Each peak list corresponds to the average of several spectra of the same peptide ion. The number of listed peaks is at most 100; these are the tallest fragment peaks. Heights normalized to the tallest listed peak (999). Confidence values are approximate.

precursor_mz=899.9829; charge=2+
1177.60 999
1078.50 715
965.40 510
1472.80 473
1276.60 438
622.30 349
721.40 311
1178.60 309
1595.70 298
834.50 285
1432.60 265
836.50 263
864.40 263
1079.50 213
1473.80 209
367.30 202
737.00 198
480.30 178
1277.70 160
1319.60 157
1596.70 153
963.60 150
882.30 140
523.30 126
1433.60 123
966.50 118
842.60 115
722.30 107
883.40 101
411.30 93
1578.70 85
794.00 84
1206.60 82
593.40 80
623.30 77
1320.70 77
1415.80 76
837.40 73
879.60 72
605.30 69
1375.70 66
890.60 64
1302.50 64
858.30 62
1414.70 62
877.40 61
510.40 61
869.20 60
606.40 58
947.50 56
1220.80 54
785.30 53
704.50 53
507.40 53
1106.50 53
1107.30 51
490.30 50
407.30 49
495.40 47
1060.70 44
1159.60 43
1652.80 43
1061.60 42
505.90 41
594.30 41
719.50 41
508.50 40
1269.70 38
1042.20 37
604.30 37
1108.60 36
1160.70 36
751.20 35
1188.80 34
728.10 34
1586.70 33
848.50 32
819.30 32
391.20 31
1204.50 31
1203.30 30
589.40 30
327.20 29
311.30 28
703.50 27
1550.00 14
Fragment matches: y10 = 1177.60; y9 = 1078.50; y8 = 965.40; y13 = 1472.80; y11 = 1276.60; b6 = 622.30; b7 = 721.40; y10 iso1 = 1178.60; b14 = 1595.70; b8 = 834.50; b13 = 1432.60; y7 = 836.50; y9 iso1 = 1079.50; y13 iso1 = 1473.80; y3 = 367.30; y13 2+ = 737.00; y4 = 480.30; y11 iso1 = 1277.70; b12 = 1319.60; b14 iso1 = 1596.70; b9 = 963.60; b5 = 523.30; b13 iso1 = 1433.60; y8 iso1 = 966.50; y15 2+ = 842.60; b14-NH3 = 1578.70; y14 2+ = 794.00; b11 = 1206.60; y5 = 593.40; b6 iso1 = 623.30; b12 iso1 = 1320.70; b13-NH3 = 1415.80; y7 iso1 = 837.40; b6-NH3 = 605.30; y12 = 1375.70; b12-NH3 = 1302.50; b13-H2O = 1414.70; y8-H2O = 947.50; b4-NH3 = 407.30; y10-H2O = 1159.60; b15 = 1652.80; b6-H2O = 604.30; y7-NH3 = 819.30; y10 2+ = 589.40; b3 = 327.20; b7-H2O = 703.50
Best match: DPNPVVVLENEILYGK, 99%
PTMs: none
Chemical formula: C82H131N19O26
Intensity explained: 79%
Backbone bonds with an ion: 14 of 15
Residues whose order the peaks leave open: N10-E11

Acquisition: The biological source of the sample is Schizosaccharomyces pombe. Frag. method: CID. The fragment scans are low resolution (about ±0.5 m/z).